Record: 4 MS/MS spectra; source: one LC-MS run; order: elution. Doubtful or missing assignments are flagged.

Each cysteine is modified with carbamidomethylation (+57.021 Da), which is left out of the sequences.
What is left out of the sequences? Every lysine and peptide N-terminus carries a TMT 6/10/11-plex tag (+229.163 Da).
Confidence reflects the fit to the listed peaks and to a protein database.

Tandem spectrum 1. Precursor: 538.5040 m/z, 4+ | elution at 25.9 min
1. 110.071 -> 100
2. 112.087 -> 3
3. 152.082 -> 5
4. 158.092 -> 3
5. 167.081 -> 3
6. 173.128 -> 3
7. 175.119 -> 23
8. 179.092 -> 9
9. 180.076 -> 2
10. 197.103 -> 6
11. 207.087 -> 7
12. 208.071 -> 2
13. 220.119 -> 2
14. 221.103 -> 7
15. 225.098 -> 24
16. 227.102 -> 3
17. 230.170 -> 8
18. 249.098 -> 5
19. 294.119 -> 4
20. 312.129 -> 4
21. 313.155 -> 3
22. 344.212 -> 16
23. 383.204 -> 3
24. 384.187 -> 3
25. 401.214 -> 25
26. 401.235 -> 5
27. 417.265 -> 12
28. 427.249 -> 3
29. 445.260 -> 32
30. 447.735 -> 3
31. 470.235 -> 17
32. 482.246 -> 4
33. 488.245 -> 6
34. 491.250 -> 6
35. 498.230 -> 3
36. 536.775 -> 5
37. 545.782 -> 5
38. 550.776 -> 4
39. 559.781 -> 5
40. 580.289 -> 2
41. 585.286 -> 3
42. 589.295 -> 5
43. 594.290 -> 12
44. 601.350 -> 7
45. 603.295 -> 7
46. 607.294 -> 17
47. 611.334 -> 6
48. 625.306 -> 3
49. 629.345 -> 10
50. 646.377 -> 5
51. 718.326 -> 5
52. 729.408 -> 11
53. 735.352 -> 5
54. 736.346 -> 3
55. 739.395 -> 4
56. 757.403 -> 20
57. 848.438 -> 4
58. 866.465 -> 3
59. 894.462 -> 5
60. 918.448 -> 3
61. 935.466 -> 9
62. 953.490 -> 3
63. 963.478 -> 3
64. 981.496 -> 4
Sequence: NTPSQHSHSIQHS(+79.97)PER
Posterior probability: 65%
Not ruled out: NTPSQHSHS(+79.97)IQHSPER, probability 30%
From protein: Bcl-2-associated transcription factor 1 (BCLAF1, Q9NYF8)
Annotated peaks (first sequence):
1. 110.071 -> 100 (immonium H)
2. 112.087 -> 3 (immonium R-NH3)
3. 152.082 -> 5 (unknown)
4. 158.092 -> 3 (y1-NH3)
5. 167.081 -> 3 (unknown)
6. 173.128 -> 3 (unknown)
7. 175.119 -> 23 (y1)
8. 179.092 -> 9 (unknown)
9. 180.076 -> 2 (unknown)
10. 197.103 -> 6 (internal-HS-CO)
11. 207.087 -> 7 (internal-HS-H2O)
12. 208.071 -> 2 (unknown)
13. 220.119 -> 2 (unknown)
14. 221.103 -> 7 (unknown)
15. 225.098 -> 24 (internal-HS)
16. 227.102 -> 3 (internal-PE)
17. 230.170 -> 8 (intact tag)
18. 249.098 -> 5 (unknown)
19. 294.119 -> 4 (internal-SHS-H2O)
20. 312.129 -> 4 (internal-SHS)
21. 313.155 -> 3 (unknown)
22. 344.212 -> 16 (b1)
23. 383.204 -> 3 (y3-H2O)
24. 384.187 -> 3 (y3-NH3)
25. 401.214 -> 25 (y3)
26. 401.235 -> 5 (unknown)
27. 417.265 -> 12 (a2)
28. 427.249 -> 3 (b2-H2O)
29. 445.260 -> 32 (b2)
30. 447.735 -> 3 (b6^2+)
31. 470.235 -> 17 (y4-H3PO4)
32. 482.246 -> 4 (b7-H2O^2+)
33. 488.245 -> 6 (unknown)
34. 491.250 -> 6 (b7^2+)
35. 498.230 -> 3 (unknown)
36. 536.775 -> 5 (unknown)
37. 545.782 -> 5 (unknown)
38. 550.776 -> 4 (b8-H2O^2+)
39. 559.781 -> 5 (b8^2+)
40. 580.289 -> 2 (unknown)
41. 585.286 -> 3 (unknown)
42. 589.295 -> 5 (unknown)
43. 594.290 -> 12 (b9-H2O^2+)
44. 601.350 -> 7 (a4)
45. 603.295 -> 7 (b9^2+)
46. 607.294 -> 17 (y5-H3PO4)
47. 611.334 -> 6 (b4-H2O)
48. 625.306 -> 3 (unknown)
49. 629.345 -> 10 (b4)
50. 646.377 -> 5 (unknown)
51. 718.326 -> 5 (unknown)
52. 729.408 -> 11 (a5)
53. 735.352 -> 5 (y6-H3PO4)
54. 736.346 -> 3 (unknown)
55. 739.395 -> 4 (b5-H2O)
56. 757.403 -> 20 (b5)
57. 848.438 -> 4 (y7-H3PO4)
58. 866.465 -> 3 (a6)
59. 894.462 -> 5 (b6)
60. 918.448 -> 3 (unknown)
61. 935.466 -> 9 (y8-H3PO4)
62. 953.490 -> 3 (unknown)
63. 963.478 -> 3 (b7-H2O)
64. 981.496 -> 4 (b7)

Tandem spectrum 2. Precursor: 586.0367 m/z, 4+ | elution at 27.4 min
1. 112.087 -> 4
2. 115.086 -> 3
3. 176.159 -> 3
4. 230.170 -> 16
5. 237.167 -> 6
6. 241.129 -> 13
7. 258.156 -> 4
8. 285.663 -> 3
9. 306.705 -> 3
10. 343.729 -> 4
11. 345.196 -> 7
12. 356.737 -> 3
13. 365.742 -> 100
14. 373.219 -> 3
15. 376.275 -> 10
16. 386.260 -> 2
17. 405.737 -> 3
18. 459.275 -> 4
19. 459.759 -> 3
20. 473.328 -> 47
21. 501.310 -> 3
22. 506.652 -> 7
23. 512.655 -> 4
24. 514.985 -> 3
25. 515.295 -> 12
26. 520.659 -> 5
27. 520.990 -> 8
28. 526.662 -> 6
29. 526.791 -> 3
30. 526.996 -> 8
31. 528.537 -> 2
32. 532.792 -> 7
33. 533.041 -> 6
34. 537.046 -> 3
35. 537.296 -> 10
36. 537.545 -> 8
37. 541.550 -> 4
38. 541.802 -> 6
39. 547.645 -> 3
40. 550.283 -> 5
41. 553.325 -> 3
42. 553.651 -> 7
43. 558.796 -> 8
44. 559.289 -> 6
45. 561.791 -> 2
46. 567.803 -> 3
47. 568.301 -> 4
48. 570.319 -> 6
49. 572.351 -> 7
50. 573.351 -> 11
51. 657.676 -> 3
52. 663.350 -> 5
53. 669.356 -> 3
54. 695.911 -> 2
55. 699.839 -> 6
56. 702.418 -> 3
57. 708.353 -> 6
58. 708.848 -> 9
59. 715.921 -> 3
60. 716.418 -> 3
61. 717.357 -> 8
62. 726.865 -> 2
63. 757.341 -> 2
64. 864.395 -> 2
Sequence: DRS(+79.97)PHRSS(+79.97)PSDTRPK
Posterior probability: 55%
Not ruled out: DRS(+79.97)PHRSSPSDT(+79.97)RPK, probability 15%; DRS(+79.97)PHRS(+79.97)SPSDTRPK, probability 15%; DRS(+79.97)PHRSSPS(+79.97)DTRPK, probability 10%
From protein: PHD finger protein 6 (PHF6, Q8IWS0)
Annotated peaks (first sequence):
1. 112.087 -> 4 (immonium R-NH3)
2. 115.086 -> 3 (unknown)
3. 176.159 -> 3 (unknown)
4. 230.170 -> 16 (intact tag)
5. 237.167 -> 6 (y2^2+)
6. 241.129 -> 13 (unknown)
7. 258.156 -> 4 (internal-TR)
8. 285.663 -> 3 (b3-H3PO4^2+)
9. 306.705 -> 3 (y3-NH3^2+)
10. 343.729 -> 4 (unknown)
11. 345.196 -> 7 (b1)
12. 356.737 -> 3 (y4-H2O^2+)
13. 365.742 -> 100 (y4^2+)
14. 373.219 -> 3 (unknown)
15. 376.275 -> 10 (y1)
16. 386.260 -> 2 (unknown)
17. 405.737 -> 3 (unknown)
18. 459.275 -> 4 (unknown)
19. 459.759 -> 3 (unknown)
20. 473.328 -> 47 (y2)
21. 501.310 -> 3 (unknown)
22. 506.652 -> 7 (unknown)
23. 512.655 -> 4 (unknown)
24. 514.985 -> 3 (unknown)
25. 515.295 -> 12 (y7^2+)
26. 520.659 -> 5 (unknown)
27. 520.990 -> 8 (unknown)
28. 526.662 -> 6 (unknown)
29. 526.791 -> 3 (unknown)
30. 526.996 -> 8 (unknown)
31. 528.537 -> 2 (unknown)
32. 532.792 -> 7 (unknown)
33. 533.041 -> 6 (unknown)
34. 537.046 -> 3 (unknown)
35. 537.296 -> 10 (unknown)
36. 537.545 -> 8 (unknown)
37. 541.550 -> 4 (unknown)
38. 541.802 -> 6 (unknown)
39. 547.645 -> 3 (unknown)
40. 550.283 -> 5 (unknown)
41. 553.325 -> 3 (unknown)
42. 553.651 -> 7 (unknown)
43. 558.796 -> 8 (unknown)
44. 559.289 -> 6 (unknown)
45. 561.791 -> 2 (unknown)
46. 567.803 -> 3 (unknown)
47. 568.301 -> 4 (unknown)
48. 570.319 -> 6 (b3-H3PO4)
49. 572.351 -> 7 (unknown)
50. 573.351 -> 11 (unknown)
51. 657.676 -> 3 (unknown)
52. 663.350 -> 5 (unknown)
53. 669.356 -> 3 (unknown)
54. 695.911 -> 2 (unknown)
55. 699.839 -> 6 (unknown)
56. 702.418 -> 3 (unknown)
57. 708.353 -> 6 (unknown)
58. 708.848 -> 9 (unknown)
59. 715.921 -> 3 (unknown)
60. 716.418 -> 3 (unknown)
61. 717.357 -> 8 (unknown)
62. 726.865 -> 2 (unknown)
63. 757.341 -> 2 (b11-H3PO4^2+)
64. 864.395 -> 2 (unknown)

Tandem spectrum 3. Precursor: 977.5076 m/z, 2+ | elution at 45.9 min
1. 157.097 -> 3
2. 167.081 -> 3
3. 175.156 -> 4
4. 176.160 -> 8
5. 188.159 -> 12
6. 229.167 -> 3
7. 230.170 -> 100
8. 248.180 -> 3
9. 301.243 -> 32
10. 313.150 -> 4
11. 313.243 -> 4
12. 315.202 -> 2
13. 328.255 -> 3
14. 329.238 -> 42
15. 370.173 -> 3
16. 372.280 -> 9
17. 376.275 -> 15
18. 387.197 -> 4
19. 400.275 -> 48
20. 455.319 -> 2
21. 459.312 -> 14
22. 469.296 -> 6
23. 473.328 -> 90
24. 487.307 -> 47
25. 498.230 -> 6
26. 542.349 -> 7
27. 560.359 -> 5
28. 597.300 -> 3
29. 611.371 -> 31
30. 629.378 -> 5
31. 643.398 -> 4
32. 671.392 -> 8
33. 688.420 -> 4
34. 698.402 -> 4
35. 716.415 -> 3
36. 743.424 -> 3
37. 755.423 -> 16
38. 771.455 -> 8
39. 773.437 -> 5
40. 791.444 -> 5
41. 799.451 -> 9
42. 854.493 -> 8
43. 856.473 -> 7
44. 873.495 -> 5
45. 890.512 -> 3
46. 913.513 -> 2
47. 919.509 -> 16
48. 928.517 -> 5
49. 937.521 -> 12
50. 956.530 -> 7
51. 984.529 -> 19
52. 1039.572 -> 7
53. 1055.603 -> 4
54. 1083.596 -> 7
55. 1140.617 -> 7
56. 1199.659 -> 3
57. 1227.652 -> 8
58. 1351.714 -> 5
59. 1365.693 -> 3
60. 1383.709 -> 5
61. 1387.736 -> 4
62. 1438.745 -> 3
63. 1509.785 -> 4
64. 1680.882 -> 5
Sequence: VASPSQGQVGSS(+79.97)SPK
Posterior probability: 55%
Not ruled out: VASPSQGQVGSSS(+79.97)PK, probability 40%
From protein: Plakophilin-4 (PKP4, Q99569)
Annotated peaks (first sequence):
1. 157.097 -> 3 (internal-VG)
2. 167.081 -> 3 (unknown)
3. 175.156 -> 4 (unknown)
4. 176.160 -> 8 (unknown)
5. 188.159 -> 12 (unknown)
6. 229.167 -> 3 (unknown)
7. 230.170 -> 100 (intact tag)
8. 248.180 -> 3 (unknown)
9. 301.243 -> 32 (a1)
10. 313.150 -> 4 (internal-PSQ)
11. 313.243 -> 4 (unknown)
12. 315.202 -> 2 (unknown)
13. 328.255 -> 3 (unknown)
14. 329.238 -> 42 (b1)
15. 370.173 -> 3 (internal-PSQG)
16. 372.280 -> 9 (a2)
17. 376.275 -> 15 (y1)
18. 387.197 -> 4 (unknown)
19. 400.275 -> 48 (b2)
20. 455.319 -> 2 (y2-H2O)
21. 459.312 -> 14 (a3)
22. 469.296 -> 6 (b3-H2O)
23. 473.328 -> 90 (y2)
24. 487.307 -> 47 (b3)
25. 498.230 -> 6 (internal-PSQGQ)
26. 542.349 -> 7 (y3-H2O)
27. 560.359 -> 5 (y3)
28. 597.300 -> 3 (internal-PSQGQV)
29. 611.371 -> 31 (unknown)
30. 629.378 -> 5 (y4-H3PO4)
31. 643.398 -> 4 (a5)
32. 671.392 -> 8 (b5)
33. 688.420 -> 4 (unknown)
34. 698.402 -> 4 (unknown)
35. 716.415 -> 3 (y5-H3PO4)
36. 743.424 -> 3 (unknown)
37. 755.423 -> 16 (unknown)
38. 771.455 -> 8 (a6)
39. 773.437 -> 5 (y6-H3PO4)
40. 791.444 -> 5 (unknown)
41. 799.451 -> 9 (b6)
42. 854.493 -> 8 (unknown)
43. 856.473 -> 7 (b7)
44. 873.495 -> 5 (unknown)
45. 890.512 -> 3 (unknown)
46. 913.513 -> 2 (unknown)
47. 919.509 -> 16 (unknown)
48. 928.517 -> 5 (prec-H3PO4^2+)
49. 937.521 -> 12 (unknown)
50. 956.530 -> 7 (a8)
51. 984.529 -> 19 (b8)
52. 1039.572 -> 7 (unknown)
53. 1055.603 -> 4 (a9)
54. 1083.596 -> 7 (b9)
55. 1140.617 -> 7 (b10)
56. 1199.659 -> 3 (a11)
57. 1227.652 -> 8 (b11)
58. 1351.714 -> 5 (unknown)
59. 1365.693 -> 3 (unknown)
60. 1383.709 -> 5 (b13-H3PO4)
61. 1387.736 -> 4 (unknown)
62. 1438.745 -> 3 (unknown)
63. 1509.785 -> 4 (unknown)
64. 1680.882 -> 5 (unknown)

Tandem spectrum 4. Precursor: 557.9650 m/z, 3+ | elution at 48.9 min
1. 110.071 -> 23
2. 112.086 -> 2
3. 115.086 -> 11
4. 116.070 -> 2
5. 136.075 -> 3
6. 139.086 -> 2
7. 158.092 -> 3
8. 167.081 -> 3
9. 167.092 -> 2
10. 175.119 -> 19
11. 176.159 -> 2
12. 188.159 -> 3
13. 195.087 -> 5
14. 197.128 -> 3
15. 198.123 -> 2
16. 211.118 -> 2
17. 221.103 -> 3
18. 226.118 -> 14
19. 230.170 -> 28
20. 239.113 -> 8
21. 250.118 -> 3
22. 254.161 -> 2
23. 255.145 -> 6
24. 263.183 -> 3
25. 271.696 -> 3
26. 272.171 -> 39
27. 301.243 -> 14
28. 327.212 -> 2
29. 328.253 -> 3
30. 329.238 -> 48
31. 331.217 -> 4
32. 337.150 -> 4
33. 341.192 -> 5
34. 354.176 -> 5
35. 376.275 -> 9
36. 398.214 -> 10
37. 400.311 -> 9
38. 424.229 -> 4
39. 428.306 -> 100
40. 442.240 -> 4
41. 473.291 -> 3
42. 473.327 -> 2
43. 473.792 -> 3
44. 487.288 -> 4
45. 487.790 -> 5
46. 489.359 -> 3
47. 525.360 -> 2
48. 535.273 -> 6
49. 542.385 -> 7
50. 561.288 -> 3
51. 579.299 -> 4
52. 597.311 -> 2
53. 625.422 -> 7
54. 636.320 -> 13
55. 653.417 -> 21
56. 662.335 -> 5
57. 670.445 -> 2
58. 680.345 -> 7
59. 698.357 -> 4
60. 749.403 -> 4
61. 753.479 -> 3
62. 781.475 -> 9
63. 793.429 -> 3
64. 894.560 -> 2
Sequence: VVPQQITHTS(+79.97)PR
Posterior probability: 95%
Modified residues: phosphorylation on S10; Molecular formula: C67[13C]4H120N20[15N]O23P; Calculated monoisotopic mass: 1670.8708 Da; Precursor error: +1.4 ppm; From protein: Histone deacetylase complex subunit SAP130 (SAP130, Q9H0E3)
Annotated peaks:
1. 110.071 -> 23 (immonium H)
2. 112.086 -> 2 (immonium R-NH3)
3. 115.086 -> 11 (unknown)
4. 116.070 -> 2 (unknown)
5. 136.075 -> 3 (unknown)
6. 139.086 -> 2 (unknown)
7. 158.092 -> 3 (y1-NH3)
8. 167.081 -> 3 (unknown)
9. 167.092 -> 2 (unknown)
10. 175.119 -> 19 (y1)
11. 176.159 -> 2 (unknown)
12. 188.159 -> 3 (unknown)
13. 195.087 -> 5 (unknown)
14. 197.128 -> 3 (internal-VP)
15. 198.123 -> 2 (internal-PQ-CO)
16. 211.118 -> 2 (internal-TH-CO)
17. 221.103 -> 3 (internal-TH-H2O)
18. 226.118 -> 14 (internal-PQ)
19. 230.170 -> 28 (intact tag)
20. 239.113 -> 8 (internal-TH)
21. 250.118 -> 3 (unknown)
22. 254.161 -> 2 (y2-H2O)
23. 255.145 -> 6 (y2-NH3)
24. 263.183 -> 3 (unknown)
25. 271.696 -> 3 (unknown)
26. 272.171 -> 39 (y2)
27. 301.243 -> 14 (a1)
28. 327.212 -> 2 (unknown)
29. 328.253 -> 3 (unknown)
30. 329.238 -> 48 (b1)
31. 331.217 -> 4 (unknown)
32. 337.150 -> 4 (unknown)
33. 341.192 -> 5 (y3-H3PO4)
34. 354.176 -> 5 (internal-PQQ)
35. 376.275 -> 9 (unknown)
36. 398.214 -> 10 (unknown)
37. 400.311 -> 9 (a2)
38. 424.229 -> 4 (unknown)
39. 428.306 -> 100 (b2)
40. 442.240 -> 4 (y4-H3PO4)
41. 473.291 -> 3 (unknown)
42. 473.327 -> 2 (unknown)
43. 473.792 -> 3 (unknown)
44. 487.288 -> 4 (unknown)
45. 487.790 -> 5 (unknown)
46. 489.359 -> 3 (unknown)
47. 525.360 -> 2 (b3)
48. 535.273 -> 6 (unknown)
49. 542.385 -> 7 (unknown)
50. 561.288 -> 3 (unknown)
51. 579.299 -> 4 (y5-H3PO4)
52. 597.311 -> 2 (unknown)
53. 625.422 -> 7 (a4)
54. 636.320 -> 13 (unknown)
55. 653.417 -> 21 (b4)
56. 662.335 -> 5 (unknown)
57. 670.445 -> 2 (unknown)
58. 680.345 -> 7 (y6-H3PO4)
59. 698.357 -> 4 (unknown)
60. 749.403 -> 4 (unknown)
61. 753.479 -> 3 (a5)
62. 781.475 -> 9 (b5)
63. 793.429 -> 3 (y7-H3PO4)
64. 894.560 -> 2 (b6)

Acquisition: The biological material was derived from Homo sapiens. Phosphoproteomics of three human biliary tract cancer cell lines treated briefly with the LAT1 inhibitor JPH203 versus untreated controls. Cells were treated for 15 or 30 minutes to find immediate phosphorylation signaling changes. Tryptic phosphopeptides enriched by Fe(III)-IMAC, TMT 10-plex labeled, mixed, high pH C18 fractionated; nano LC-MS/MS on Q Exactive, MS2-based TMT quantitation. Experimental condition: material: biliary tract cancer cells; strain: KKU-213; time: 30 min; extract: Fe(III)-IMAC phosphopeptide enrichment. Cleavage enzyme: trypsin. For these measurements the instrument was Q Exactive.